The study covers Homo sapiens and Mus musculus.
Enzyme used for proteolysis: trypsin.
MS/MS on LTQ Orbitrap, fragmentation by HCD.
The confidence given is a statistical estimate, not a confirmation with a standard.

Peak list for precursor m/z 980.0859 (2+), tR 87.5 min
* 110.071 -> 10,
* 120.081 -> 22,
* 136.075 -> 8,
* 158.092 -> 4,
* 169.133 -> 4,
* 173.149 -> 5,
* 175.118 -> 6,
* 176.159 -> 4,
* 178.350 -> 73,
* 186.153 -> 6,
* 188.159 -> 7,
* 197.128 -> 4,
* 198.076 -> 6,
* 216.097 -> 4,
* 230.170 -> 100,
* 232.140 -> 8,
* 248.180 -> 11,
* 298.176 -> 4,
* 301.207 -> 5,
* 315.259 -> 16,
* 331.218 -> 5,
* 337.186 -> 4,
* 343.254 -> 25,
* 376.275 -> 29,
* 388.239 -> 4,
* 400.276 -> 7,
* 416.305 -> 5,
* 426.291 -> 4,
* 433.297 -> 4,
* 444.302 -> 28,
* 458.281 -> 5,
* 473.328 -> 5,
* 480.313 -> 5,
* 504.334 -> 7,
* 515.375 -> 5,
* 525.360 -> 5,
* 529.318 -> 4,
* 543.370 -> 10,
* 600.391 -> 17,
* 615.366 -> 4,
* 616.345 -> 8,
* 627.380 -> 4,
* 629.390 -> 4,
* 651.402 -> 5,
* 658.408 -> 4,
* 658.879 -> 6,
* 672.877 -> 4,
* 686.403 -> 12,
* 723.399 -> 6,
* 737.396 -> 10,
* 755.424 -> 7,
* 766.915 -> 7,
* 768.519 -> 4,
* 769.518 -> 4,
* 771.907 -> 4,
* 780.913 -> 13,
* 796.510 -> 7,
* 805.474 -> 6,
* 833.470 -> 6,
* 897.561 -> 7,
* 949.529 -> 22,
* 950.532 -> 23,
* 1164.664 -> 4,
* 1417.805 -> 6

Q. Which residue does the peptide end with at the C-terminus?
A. Lysine [K].

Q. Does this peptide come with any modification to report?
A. Affirmative: a TMT 6/10/11-plex tag on the N-terminus and a TMT 6/10/11-plex tag on K14.

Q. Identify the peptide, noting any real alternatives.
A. (tmt)-LTVGPVTLPSNFQK(tmt)
Estimated confidence: confident, 99%

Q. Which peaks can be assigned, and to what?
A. 230.170 -> whole tag | 376.275 -> y1 | 444.302 -> b2 | 343.254 -> b1 | 950.532 -> y6 M+1 | 120.081 -> Imm-F | 949.529 -> y6 | 600.391 -> b4 | 315.259 -> a1 | 543.370 -> b3 | 504.334 -> y2 | 897.561 -> b7 | 796.510 -> b6 | 515.375 -> a3 | 525.360 -> b3-H2O | 416.305 -> a2 | 651.402 -> y3 | 426.291 -> b2-H2O | 768.519 -> a6 | 298.176 -> internal PVT

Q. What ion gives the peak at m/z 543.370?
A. The peak at m/z 543.370 is the ion b3, which here means the first 3 residues (LTV), charge 1+.